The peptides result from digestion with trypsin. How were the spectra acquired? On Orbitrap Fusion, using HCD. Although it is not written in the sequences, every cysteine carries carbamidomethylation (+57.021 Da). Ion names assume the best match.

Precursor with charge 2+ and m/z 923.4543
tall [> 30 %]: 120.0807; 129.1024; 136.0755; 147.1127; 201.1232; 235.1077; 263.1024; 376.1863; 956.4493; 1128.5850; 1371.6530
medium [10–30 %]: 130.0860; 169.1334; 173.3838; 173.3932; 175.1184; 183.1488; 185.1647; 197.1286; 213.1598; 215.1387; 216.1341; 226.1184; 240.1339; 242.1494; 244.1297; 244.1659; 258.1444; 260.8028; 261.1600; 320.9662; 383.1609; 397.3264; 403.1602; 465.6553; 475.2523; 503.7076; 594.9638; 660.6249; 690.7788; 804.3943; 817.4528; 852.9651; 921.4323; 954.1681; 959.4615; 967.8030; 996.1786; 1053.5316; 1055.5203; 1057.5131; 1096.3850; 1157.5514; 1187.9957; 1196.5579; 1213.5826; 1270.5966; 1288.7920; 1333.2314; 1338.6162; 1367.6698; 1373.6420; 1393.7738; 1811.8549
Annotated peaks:
120.0807,immonium F
129.1024,y1-H2O
130.0860,y1-NH3
147.1127,y1
235.1077,a2
240.1339,int(VTG-H2O)
258.1444,int(VTG)
263.1024,b2
376.1863,b3
475.2523,b4
956.4493,y8
1055.5203,y9
1196.5579,y11-NH3
1213.5826,y11
1270.5966,y12
1371.6530,y13
Putative IDs:
1) DFLVTGGTVGNENTFFK (confident, 99%)
Modifications: none | Precursor mass error: -0.2 ppm | Explained intensity: 42% | Backbone bonds with an ion: 8 of 16 | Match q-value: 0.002 | Measured neutral mass: 1844.894 Da